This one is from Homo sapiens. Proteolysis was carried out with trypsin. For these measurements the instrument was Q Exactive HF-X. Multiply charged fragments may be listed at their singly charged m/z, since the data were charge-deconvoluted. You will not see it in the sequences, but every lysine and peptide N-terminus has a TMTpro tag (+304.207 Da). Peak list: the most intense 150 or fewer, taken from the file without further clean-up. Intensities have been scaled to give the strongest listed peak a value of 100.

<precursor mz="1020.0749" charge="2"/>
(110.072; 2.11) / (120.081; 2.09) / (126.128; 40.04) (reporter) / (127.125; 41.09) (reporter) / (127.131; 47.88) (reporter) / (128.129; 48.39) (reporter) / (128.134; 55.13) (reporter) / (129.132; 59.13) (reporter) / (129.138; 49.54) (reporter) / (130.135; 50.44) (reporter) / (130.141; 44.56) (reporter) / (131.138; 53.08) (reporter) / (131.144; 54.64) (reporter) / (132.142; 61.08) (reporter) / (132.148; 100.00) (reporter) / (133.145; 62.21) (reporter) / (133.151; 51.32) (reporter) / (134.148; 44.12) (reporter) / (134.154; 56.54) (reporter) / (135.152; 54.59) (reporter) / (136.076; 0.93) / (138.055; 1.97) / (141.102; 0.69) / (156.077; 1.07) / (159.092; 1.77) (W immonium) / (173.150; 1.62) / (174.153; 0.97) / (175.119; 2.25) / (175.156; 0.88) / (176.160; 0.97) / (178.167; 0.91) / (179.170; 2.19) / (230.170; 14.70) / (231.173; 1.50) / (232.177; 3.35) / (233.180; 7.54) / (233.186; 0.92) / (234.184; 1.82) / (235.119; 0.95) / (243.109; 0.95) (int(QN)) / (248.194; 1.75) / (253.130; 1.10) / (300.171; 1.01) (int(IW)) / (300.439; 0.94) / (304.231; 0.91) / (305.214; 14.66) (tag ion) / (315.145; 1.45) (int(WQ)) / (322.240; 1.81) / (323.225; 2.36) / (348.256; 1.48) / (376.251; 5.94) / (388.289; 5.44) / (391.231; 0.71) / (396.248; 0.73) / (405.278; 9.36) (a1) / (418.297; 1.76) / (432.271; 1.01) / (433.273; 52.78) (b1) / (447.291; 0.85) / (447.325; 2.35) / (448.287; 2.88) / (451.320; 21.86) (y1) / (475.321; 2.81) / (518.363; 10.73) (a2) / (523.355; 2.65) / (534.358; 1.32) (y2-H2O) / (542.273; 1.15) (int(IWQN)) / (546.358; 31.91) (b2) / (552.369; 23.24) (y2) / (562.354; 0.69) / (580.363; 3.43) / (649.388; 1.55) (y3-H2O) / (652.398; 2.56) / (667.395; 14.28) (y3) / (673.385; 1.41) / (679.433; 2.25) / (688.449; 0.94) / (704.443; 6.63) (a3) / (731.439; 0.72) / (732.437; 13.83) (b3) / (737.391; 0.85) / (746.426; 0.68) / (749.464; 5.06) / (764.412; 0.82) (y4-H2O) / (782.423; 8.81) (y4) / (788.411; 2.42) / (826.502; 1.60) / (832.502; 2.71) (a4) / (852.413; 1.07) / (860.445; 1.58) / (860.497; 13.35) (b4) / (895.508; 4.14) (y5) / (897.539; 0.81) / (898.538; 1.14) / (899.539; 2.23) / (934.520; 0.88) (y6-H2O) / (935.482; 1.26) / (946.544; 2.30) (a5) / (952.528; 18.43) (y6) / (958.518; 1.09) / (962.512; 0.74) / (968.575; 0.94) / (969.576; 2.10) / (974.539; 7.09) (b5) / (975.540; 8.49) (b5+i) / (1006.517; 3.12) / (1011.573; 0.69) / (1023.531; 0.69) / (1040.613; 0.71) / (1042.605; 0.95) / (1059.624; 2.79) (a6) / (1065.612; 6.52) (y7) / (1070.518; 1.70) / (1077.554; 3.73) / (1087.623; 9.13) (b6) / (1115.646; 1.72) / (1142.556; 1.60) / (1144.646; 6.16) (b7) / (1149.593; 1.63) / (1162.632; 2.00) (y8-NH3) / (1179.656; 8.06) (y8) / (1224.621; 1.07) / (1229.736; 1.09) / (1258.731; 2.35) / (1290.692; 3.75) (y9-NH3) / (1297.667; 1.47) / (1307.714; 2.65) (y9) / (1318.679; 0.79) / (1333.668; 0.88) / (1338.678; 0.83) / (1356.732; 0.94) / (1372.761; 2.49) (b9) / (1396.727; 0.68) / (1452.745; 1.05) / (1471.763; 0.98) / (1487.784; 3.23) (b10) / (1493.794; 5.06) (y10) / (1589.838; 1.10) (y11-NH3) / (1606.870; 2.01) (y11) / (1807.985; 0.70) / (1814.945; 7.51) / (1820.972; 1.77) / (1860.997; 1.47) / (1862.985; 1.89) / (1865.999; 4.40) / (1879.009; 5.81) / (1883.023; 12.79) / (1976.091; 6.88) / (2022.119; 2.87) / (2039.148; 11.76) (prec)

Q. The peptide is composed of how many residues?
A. Residues: 12.

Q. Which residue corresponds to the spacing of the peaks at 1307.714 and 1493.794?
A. Observed difference: 186.080. Matching residue: tryptophan (W). Residue mass: 186.079.

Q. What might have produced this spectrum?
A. {"QIWQNLGLDDTK": "near certain, 99%"}